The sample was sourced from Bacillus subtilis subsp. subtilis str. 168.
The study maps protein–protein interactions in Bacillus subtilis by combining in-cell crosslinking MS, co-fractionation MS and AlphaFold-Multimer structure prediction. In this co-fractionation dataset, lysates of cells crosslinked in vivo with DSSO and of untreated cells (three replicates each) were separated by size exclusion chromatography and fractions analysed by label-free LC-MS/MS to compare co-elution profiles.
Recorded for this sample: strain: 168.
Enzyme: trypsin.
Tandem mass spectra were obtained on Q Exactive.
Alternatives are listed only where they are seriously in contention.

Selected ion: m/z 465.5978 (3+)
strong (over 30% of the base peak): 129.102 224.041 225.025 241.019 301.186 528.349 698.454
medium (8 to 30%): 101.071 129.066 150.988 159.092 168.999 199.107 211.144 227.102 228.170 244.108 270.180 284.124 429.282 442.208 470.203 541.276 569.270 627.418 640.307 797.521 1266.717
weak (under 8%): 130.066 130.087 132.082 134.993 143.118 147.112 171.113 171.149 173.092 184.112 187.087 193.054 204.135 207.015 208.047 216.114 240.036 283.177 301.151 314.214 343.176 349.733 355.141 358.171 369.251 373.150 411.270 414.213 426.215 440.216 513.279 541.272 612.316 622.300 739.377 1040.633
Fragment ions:
y1+ +K	147.112
y2+ +G	204.135
y3+ +P	301.186
y4+ +K	429.282
y5+ +V	528.349
y6+ +V	627.418
y6++	314.214
y7+ +A	698.454
y7++	349.733
y8+ +V	797.521
y10+ +GW	1040.633
y12+ +PE	1266.717
b2+ +GA	129.066
y1-H2O+	129.102
y1-NH3+	130.087
y3-H2O+	283.177
y4-H2O+	411.270
a2+	101.071
internal VAV	270.180
internal PEG	284.124
internal GWV	343.176
internal EGW-H2O	355.141
internal VAVV	369.251
internal EGW	373.150
internal GWVA	414.213
internal PEGW	470.203
internal PEGWV	569.270
internal PEGWVA	640.307
immonium W	159.092
Top hit: GAPEGWVAVVKPGK
Estimated confidence: 99%
Formula: C65H103N17O17
Backbone bonds with an ion: 10 of 13
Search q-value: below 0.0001
Protein match: Large ribosomal subunit protein uL16 (rplP, P14577)
Precursor neutral mass: 1393.772 Da
Order not fixed by the main ion series: G1-A2, P3-E4, G5-W6